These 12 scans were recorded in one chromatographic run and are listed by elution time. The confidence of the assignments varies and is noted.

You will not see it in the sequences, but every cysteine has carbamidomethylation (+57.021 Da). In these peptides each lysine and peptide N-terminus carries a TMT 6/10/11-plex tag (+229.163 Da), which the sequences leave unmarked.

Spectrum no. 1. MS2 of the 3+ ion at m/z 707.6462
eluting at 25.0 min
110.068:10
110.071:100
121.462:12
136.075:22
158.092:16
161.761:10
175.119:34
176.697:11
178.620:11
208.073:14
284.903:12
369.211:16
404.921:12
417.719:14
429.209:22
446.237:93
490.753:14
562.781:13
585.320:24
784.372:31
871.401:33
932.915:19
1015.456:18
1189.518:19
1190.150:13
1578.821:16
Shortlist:
1. N[Deamidated]RT[Phospho]YSSSGSSGGSHPSSR [35%]
2. NRTYS[Phospho]SSGSSGGSHPSSR as its M+1 isotope [25%]
3. NRT[Phospho]YSSSGSSGGSHPSSR as its M+1 isotope [15%]
4. NRTYSSS[Phospho]GSSGGSHPSSR as its M+1 isotope [5%]
5. something unlisted [20%]
Peak identities (best match):
110.068:10 "?"
110.071:100 "imm(H)"
121.462:12 "?"
136.075:22 "imm(Y)"
158.092:16 "y1-17"
161.761:10 "?"
175.119:34 "y1"
176.697:11 "?"
178.620:11 "?"
208.073:14 "?"
284.903:12 "?"
369.211:16 "?"
404.921:12 "?"
417.719:14 "b5-98^2"
429.209:22 "y4-17"
446.237:93 "y4"
490.753:14 "?"
562.781:13 "?"
585.320:24 "?"
784.372:31 "y8"
871.401:33 "y9"
932.915:19 "?"
1015.456:18 "y11"
1189.518:19 "y13"
1190.150:13 "?"
1578.821:16 "?"

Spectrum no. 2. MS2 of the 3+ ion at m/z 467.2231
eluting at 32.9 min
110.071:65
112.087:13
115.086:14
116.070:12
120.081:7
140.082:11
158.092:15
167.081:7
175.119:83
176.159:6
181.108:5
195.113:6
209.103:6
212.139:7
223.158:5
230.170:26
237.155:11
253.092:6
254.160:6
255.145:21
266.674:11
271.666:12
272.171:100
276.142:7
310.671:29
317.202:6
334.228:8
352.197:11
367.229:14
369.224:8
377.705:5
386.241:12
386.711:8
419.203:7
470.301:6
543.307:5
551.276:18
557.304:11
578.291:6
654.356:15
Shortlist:
1. HDS[Phospho]PPSTPPR [50%]
2. something unlisted [50%]
Peak identities:
110.071:65 "imm(H)"
112.087:13 "imm(R-17)"
115.086:14 "?"
116.070:12 "?"
120.081:7 "?"
140.082:11 "?"
158.092:15 "y1-17"
167.081:7 "?"
175.119:83 "y1"
176.159:6 "?"
181.108:5 "?"
195.113:6 "internal PP"
209.103:6 "?"
212.139:7 "?"
223.158:5 "?"
230.170:26 "tag ion"
237.155:11 "?"
253.092:6 "?"
254.160:6 "y2-18"
255.145:21 "y2-17"
266.674:11 "?"
271.666:12 "?"
272.171:100 "y2"
276.142:7 "b3-98^2"
310.671:29 "?"
317.202:6 "?"
334.228:8 "?"
352.197:11 "y3-17"
367.229:14 "b1"
369.224:8 "y3"
377.705:5 "?"
386.241:12 "?"
386.711:8 "?"
419.203:7 "?"
470.301:6 "?"
543.307:5 "?"
551.276:18 "b3-98"
557.304:11 "y5"
578.291:6 "?"
654.356:15 "y6"

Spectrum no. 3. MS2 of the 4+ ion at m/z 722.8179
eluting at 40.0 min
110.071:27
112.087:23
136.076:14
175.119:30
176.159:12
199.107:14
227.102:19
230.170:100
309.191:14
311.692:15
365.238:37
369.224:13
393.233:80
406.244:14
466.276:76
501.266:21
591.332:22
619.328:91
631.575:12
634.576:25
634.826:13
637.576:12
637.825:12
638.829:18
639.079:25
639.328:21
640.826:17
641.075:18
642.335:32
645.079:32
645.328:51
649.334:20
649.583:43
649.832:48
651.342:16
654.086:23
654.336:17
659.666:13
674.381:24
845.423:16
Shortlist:
1. YPEPERPSS[Phospho]RAS[Phospho]HS[Phospho]SERPPPR [10%]
2. YPEPERPS[Phospho]S[Phospho]RASHS[Phospho]SERPPPR [10%]
3. YPEPERPSS[Phospho]RASHS[Phospho]S[Phospho]ERPPPR [10%]
4. YPEPERPS[Phospho]SRAS[Phospho]HS[Phospho]SERPPPR [10%]
5. something unlisted [60%]
The site of the modification is ambiguous.
Peak identities (best match):
110.071:27 "imm(H)"
112.087:23 "imm(R-17)"
136.076:14 "imm(Y)"
175.119:30 "y1"
176.159:12 "?"
199.107:14 "?"
227.102:19 "?"
230.170:100 "tag ion"
309.191:14 "?"
311.692:15 "y5^2"
365.238:37 "a1"
369.224:13 "y3"
393.233:80 "b1"
406.244:14 "?"
466.276:76 "y4"
501.266:21 "b6^2"
591.332:22 "a3"
619.328:91 "b3"
631.575:12 "?"
634.576:25 "?"
634.826:13 "?"
637.576:12 "?"
637.825:12 "?"
638.829:18 "?"
639.079:25 "?"
639.328:21 "?"
640.826:17 "?"
641.075:18 "?"
642.335:32 "?"
645.079:32 "?"
645.328:51 "?"
649.334:20 "?"
649.583:43 "?"
649.832:48 "?"
651.342:16 "?"
654.086:23 "?"
654.336:17 "?"
659.666:13 "?"
674.381:24 "?"
845.423:16 "b5"

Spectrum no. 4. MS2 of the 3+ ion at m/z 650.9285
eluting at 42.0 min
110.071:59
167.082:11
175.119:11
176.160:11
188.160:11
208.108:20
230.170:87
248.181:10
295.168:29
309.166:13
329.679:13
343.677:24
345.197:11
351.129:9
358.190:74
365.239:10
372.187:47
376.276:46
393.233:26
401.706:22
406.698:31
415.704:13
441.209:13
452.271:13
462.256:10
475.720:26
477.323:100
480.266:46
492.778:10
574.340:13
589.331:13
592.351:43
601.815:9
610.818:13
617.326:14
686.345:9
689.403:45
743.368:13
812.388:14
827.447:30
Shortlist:
1. YSHS[Phospho]GSS[Phospho]S[Phospho]PDTK [85%]
2. YSHS[Phospho]GS[Phospho]SS[Phospho]PDTK [5%]
The site of the modification is ambiguous.
Peak identities (best match):
110.071:59 "imm(H)"
167.082:11 "?"
175.119:11 "?"
176.160:11 "?"
188.160:11 "?"
208.108:20 "?"
230.170:87 "tag ion"
248.181:10 "?"
295.168:29 "?"
309.166:13 "b3^2"
329.679:13 "?"
343.677:24 "b4-98^2"
345.197:11 "?"
351.129:9 "?"
358.190:74 "?"
365.239:10 "a1"
372.187:47 "b5-98^2"
376.276:46 "y1"
393.233:26 "b1"
401.706:22 "?"
406.698:31 "?"
415.704:13 "b6-98^2"
441.209:13 "?"
452.271:13 "a2"
462.256:10 "b2-18"
475.720:26 "?"
477.323:100 "y2"
480.266:46 "b2"
492.778:10 "?"
574.340:13 "y3-18"
589.331:13 "a3"
592.351:43 "y3"
601.815:9 "?"
610.818:13 "?"
617.326:14 "b3"
686.345:9 "b4-98"
689.403:45 "y4"
743.368:13 "b5-98"
812.388:14 "?"
827.447:30 "?"

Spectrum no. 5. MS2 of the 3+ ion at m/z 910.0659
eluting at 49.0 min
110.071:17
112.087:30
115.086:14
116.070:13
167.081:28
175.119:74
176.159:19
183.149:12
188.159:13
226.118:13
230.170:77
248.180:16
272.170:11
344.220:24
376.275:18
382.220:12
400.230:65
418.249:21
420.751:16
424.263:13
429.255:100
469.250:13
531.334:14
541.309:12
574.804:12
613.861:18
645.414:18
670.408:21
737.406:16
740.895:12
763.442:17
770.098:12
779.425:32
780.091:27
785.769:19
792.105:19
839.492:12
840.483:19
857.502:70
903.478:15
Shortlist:
1. STLRST[Phospho]PLAS[Phospho]PSPS[Phospho]PGRS[Phospho]PQR [30%]
2. STLRST[Phospho]PLASPS[Phospho]PS[Phospho]PGRS[Phospho]PQR [30%]
3. STLRST[Phospho]PLAS[Phospho]PS[Phospho]PSPGRS[Phospho]PQR [15%]
4. something unlisted [25%]
The site of the modification is ambiguous.
Peak identities (best match):
110.071:17 "?"
112.087:30 "imm(R-17)"
115.086:14 "?"
116.070:13 "?"
167.081:28 "?"
175.119:74 "y1"
176.159:19 "?"
183.149:12 "?"
188.159:13 "?"
226.118:13 "internal PQ"
230.170:77 "tag ion"
248.180:16 "?"
272.170:11 "?"
344.220:24 "b4^2"
376.275:18 "?"
382.220:12 "y3-18"
400.230:65 "y3"
418.249:21 "b2"
420.751:16 "?"
424.263:13 "?"
429.255:100 "b6-98^2"
469.250:13 "y4-98"
531.334:14 "b3"
541.309:12 "?"
574.804:12 "b8-17^2"
613.861:18 "?"
645.414:18 "?"
670.408:21 "b4-17"
737.406:16 "?"
740.895:12 "?"
763.442:17 "?"
770.098:12 "?"
779.425:32 "y7-98"
780.091:27 "?"
785.769:19 "?"
792.105:19 "?"
839.492:12 "?"
840.483:19 "?"
857.502:70 "b6-98"
903.478:15 "?"

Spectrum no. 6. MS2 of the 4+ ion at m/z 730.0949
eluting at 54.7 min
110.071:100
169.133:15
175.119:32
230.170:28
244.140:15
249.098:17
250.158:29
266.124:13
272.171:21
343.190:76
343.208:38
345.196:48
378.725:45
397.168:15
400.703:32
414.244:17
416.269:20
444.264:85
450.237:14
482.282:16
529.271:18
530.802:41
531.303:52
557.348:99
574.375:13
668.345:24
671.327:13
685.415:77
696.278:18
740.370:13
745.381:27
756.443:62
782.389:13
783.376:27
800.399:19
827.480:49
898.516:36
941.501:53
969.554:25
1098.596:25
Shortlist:
1. DVLQAAAAEHQDQGQEVN[Deamidated]GEVRS[Phospho]R [90%]
Peak identities:
110.071:100 "imm(H)"
169.133:15 "?"
175.119:32 "y1"
230.170:28 "tag ion"
244.140:15 "y2-98"
249.098:17 "?"
250.158:29 "y4-98^2"
266.124:13 "internal HQ"
272.171:21 "?"
343.190:76 "y6-98^2"
343.208:38 "?"
345.196:48 "b1"
378.725:45 "?"
397.168:15 "?"
400.703:32 "y7-98^2"
414.244:17 "?"
416.269:20 "a2"
444.264:85 "b2"
450.237:14 "y8-98^2"
482.282:16 "?"
529.271:18 "?"
530.802:41 "?"
531.303:52 "?"
557.348:99 "b3"
574.375:13 "?"
668.345:24 "?"
671.327:13 "y12-98^2"
685.415:77 "?"
696.278:18 "?"
740.370:13 "?"
745.381:27 "?"
756.443:62 "b5"
782.389:13 "?"
783.376:27 "?"
800.399:19 "y7-98"
827.480:49 "b6"
898.516:36 "b7"
941.501:53 "?"
969.554:25 "b8"
1098.596:25 "b9"

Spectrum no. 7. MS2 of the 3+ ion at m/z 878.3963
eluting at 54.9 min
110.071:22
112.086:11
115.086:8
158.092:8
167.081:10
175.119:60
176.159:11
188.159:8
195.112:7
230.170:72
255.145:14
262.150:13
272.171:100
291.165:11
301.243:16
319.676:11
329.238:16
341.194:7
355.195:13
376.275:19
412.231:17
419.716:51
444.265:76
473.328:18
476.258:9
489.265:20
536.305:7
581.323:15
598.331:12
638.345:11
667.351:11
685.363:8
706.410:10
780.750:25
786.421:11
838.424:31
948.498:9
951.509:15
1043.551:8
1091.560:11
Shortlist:
1. VDHGAEIIT[Phospho]QS[Phospho]PGRSSVAS[Phospho]PR [75%]
2. VDHGAEIITQS[Phospho]PGRS[Phospho]SVAS[Phospho]PR [15%]
The site of the modification is ambiguous.
Peak identities (best match):
110.071:22 "imm(H)"
112.086:11 "imm(R-17)"
115.086:8 "?"
158.092:8 "y1-17"
167.081:10 "?"
175.119:60 "y1"
176.159:11 "?"
188.159:8 "?"
195.112:7 "?"
230.170:72 "tag ion"
255.145:14 "y2-17"
262.150:13 "?"
272.171:100 "y2"
291.165:11 "b3^2"
301.243:16 "a1"
319.676:11 "b4^2"
329.238:16 "b1"
341.194:7 "y3-98"
355.195:13 "b5^2"
376.275:19 "?"
412.231:17 "y4-98"
419.716:51 "b6^2"
444.265:76 "b2"
473.328:18 "?"
476.258:9 "b7^2"
489.265:20 "?"
536.305:7 "?"
581.323:15 "b3"
598.331:12 "y6-98"
638.345:11 "b4"
667.351:11 "?"
685.363:8 "y7-98"
706.410:10 "?"
780.750:25 "?"
786.421:11 "?"
838.424:31 "b6"
948.498:9 "?"
951.509:15 "b7"
1043.551:8 "?"
1091.560:11 "?"

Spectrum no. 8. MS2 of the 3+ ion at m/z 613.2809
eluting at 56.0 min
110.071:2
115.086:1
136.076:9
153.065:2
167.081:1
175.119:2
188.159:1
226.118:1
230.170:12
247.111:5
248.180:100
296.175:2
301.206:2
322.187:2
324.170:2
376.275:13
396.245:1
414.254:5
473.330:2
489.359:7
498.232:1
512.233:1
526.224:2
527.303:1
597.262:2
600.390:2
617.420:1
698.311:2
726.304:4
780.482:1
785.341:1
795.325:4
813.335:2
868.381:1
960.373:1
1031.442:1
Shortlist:
1. T[Phospho]TWM[Oxidation]VSSCEVRR as its M+1 isotope [25%]
2. TT[Phospho]WM[Oxidation]VSSCEVRR as its M+1 isotope [25%]
3. something unlisted [50%]
The site of the modification is ambiguous.
Peak identities (best match):
110.071:2 "?"
115.086:1 "?"
136.076:9 "?"
153.065:2 "?"
167.081:1 "?"
175.119:2 "y1"
188.159:1 "?"
226.118:1 "?"
230.170:12 "tag ion"
247.111:5 "?"
248.180:100 "?"
296.175:2 "?"
301.206:2 "?"
322.187:2 "?"
324.170:2 "?"
376.275:13 "?"
396.245:1 "?"
414.254:5 "b2-98"
473.330:2 "?"
489.359:7 "?"
498.232:1 "?"
512.233:1 "b2"
526.224:2 "?"
527.303:1 "?"
597.262:2 "?"
600.390:2 "?"
617.420:1 "?"
698.311:2 "b3"
726.304:4 "?"
780.482:1 "?"
785.341:1 "?"
795.325:4 "?"
813.335:2 "?"
868.381:1 "?"
960.373:1 "?"
1031.442:1 "b6"

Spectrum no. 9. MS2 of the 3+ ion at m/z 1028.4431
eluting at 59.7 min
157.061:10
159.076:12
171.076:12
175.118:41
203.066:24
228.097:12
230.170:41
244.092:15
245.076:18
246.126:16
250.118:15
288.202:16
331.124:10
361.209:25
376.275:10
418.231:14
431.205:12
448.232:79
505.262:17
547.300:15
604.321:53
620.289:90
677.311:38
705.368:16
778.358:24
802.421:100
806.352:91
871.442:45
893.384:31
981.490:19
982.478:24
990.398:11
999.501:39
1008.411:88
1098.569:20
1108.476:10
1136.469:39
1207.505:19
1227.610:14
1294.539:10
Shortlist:
1. M[Oxidation]GSDGESDQASGTSSDEVQS[Phospho]PTGVCLR as its M+1 isotope [90%]
Peak identities:
157.061:10 "?"
159.076:12 "?"
171.076:12 "?"
175.118:41 "y1"
203.066:24 "?"
228.097:12 "?"
230.170:41 "tag ion"
244.092:15 "?"
245.076:18 "?"
246.126:16 "?"
250.118:15 "?"
288.202:16 "y2"
331.124:10 "internal SDQ"
361.209:25 "?"
376.275:10 "?"
418.231:14 "?"
431.205:12 "y3-17"
448.232:79 "y3"
505.262:17 "?"
547.300:15 "y4"
604.321:53 "y5"
620.289:90 "?"
677.311:38 "?"
705.368:16 "y6"
778.358:24 "?"
802.421:100 "y7"
806.352:91 "?"
871.442:45 "y8-98"
893.384:31 "?"
981.490:19 "?"
982.478:24 "?"
990.398:11 "?"
999.501:39 "y9-98"
1008.411:88 "?"
1098.569:20 "y10-98"
1108.476:10 "?"
1136.469:39 "?"
1207.505:19 "?"
1227.610:14 "y11-98"
1294.539:10 "?"

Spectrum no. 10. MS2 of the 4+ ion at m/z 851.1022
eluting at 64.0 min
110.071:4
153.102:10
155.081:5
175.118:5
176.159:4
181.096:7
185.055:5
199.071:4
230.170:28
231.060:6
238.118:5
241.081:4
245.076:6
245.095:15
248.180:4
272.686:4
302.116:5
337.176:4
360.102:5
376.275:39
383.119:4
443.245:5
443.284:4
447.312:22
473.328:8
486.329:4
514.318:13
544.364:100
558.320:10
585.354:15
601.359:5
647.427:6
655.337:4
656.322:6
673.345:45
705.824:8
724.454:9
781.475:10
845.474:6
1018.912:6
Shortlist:
1. GRDDPGQQET[Phospho]DS[Phospho]S[Phospho]EDEDIIGPM[Oxidation]PAK [80%]
2. something unlisted [20%]
Peak identities:
110.071:4 "?"
153.102:10 "?"
155.081:5 "internal PG"
175.118:5 "?"
176.159:4 "?"
181.096:7 "?"
185.055:5 "?"
199.071:4 "?"
230.170:28 "tag ion"
231.060:6 "internal DD"
238.118:5 "?"
241.081:4 "?"
245.076:6 "internal ED"
245.095:15 "internal PM[Oxidation]"
248.180:4 "?"
272.686:4 "y3^2"
302.116:5 "internal GPM[Oxidation]"
337.176:4 "b4^2"
360.102:5 "internal DED"
376.275:39 "y1"
383.119:4 "?"
443.245:5 "?"
443.284:4 "?"
447.312:22 "y2"
473.328:8 "?"
486.329:4 "?"
514.318:13 "?"
544.364:100 "y3"
558.320:10 "b3"
585.354:15 "?"
601.359:5 "?"
647.427:6 "?"
655.337:4 "b4-18"
656.322:6 "b4-17"
673.345:45 "b4"
705.824:8 "b11-98^2"
724.454:9 "y5-64"
781.475:10 "y6-64"
845.474:6 "y6"
1018.912:6 "?"

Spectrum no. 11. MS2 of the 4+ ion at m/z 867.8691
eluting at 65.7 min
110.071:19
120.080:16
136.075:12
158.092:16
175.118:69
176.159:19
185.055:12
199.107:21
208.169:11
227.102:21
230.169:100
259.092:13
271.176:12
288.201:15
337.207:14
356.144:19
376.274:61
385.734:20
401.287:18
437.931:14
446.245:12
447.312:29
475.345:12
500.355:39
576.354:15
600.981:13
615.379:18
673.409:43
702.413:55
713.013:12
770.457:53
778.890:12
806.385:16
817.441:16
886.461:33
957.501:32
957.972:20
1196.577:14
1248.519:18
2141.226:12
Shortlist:
1. RM[Oxidation]ENLKEEEDDDS[Phospho]S[Phospho]TAS[Phospho]DSDVLIR [40%]
2. RM[Oxidation]ENLKEEEDDDS[Phospho]ST[Phospho]AS[Phospho]DSDVLIR [30%]
3. RM[Oxidation]ENLKEEEDDDSS[Phospho]T[Phospho]AS[Phospho]DSDVLIR [20%]
The site of the modification is ambiguous.
Peak identities (best match):
110.071:19 "?"
120.080:16 "?"
136.075:12 "?"
158.092:16 "y1-17"
175.118:69 "y1"
176.159:19 "?"
185.055:12 "?"
199.107:21 "?"
208.169:11 "?"
227.102:21 "?"
230.169:100 "tag ion"
259.092:13 "?"
271.176:12 "y2-17"
288.201:15 "y2"
337.207:14 "?"
356.144:19 "?"
376.274:61 "?"
385.734:20 "?"
401.287:18 "y3"
437.931:14 "?"
446.245:12 "?"
447.312:29 "?"
475.345:12 "?"
500.355:39 "y4"
576.354:15 "?"
600.981:13 "?"
615.379:18 "y5"
673.409:43 "?"
702.413:55 "y6"
713.013:12 "?"
770.457:53 "?"
778.890:12 "?"
806.385:16 "?"
817.441:16 "y7"
886.461:33 "y8-98"
957.501:32 "y9-98"
957.972:20 "?"
1196.577:14 "?"
1248.519:18 "?"
2141.226:12 "?"

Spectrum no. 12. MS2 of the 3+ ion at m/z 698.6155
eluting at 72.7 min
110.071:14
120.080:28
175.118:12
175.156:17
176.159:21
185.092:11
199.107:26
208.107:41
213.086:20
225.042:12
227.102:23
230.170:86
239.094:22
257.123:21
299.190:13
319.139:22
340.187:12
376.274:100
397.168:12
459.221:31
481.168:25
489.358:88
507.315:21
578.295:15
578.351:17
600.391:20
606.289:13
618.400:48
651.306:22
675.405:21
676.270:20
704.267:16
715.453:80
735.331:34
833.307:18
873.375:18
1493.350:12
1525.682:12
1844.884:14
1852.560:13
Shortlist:
1. S[Phospho]CFES[Phospho]S[Phospho]PDPELK [99%]
Peak identities:
110.071:14 "?"
120.080:28 "imm(F)"
175.118:12 "?"
175.156:17 "?"
176.159:21 "?"
185.092:11 "internal PD-28"
199.107:26 "internal PE-28"
208.107:41 "?"
213.086:20 "internal PD"
225.042:12 "?"
227.102:23 "internal PE"
230.170:86 "tag ion"
239.094:22 "?"
257.123:21 "?"
299.190:13 "?"
319.139:22 "?"
340.187:12 "internal PEL"
376.274:100 "y1"
397.168:12 "b1"
459.221:31 "b2-98"
481.168:25 "?"
489.358:88 "y2"
507.315:21 "?"
578.295:15 "?"
578.351:17 "?"
600.391:20 "y3-18"
606.289:13 "b3-98"
618.400:48 "y3"
651.306:22 "?"
675.405:21 "?"
676.270:20 "a3"
704.267:16 "b3"
715.453:80 "y4"
735.331:34 "b4-98"
833.307:18 "b4"
873.375:18 "?"
1493.350:12 "?"
1525.682:12 "?"
1844.884:14 "?"
1852.560:13 "?"

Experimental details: The origin of the sample is Homo sapiens. Digestion protease: trypsin. Instrument for these spectra: Q Exactive.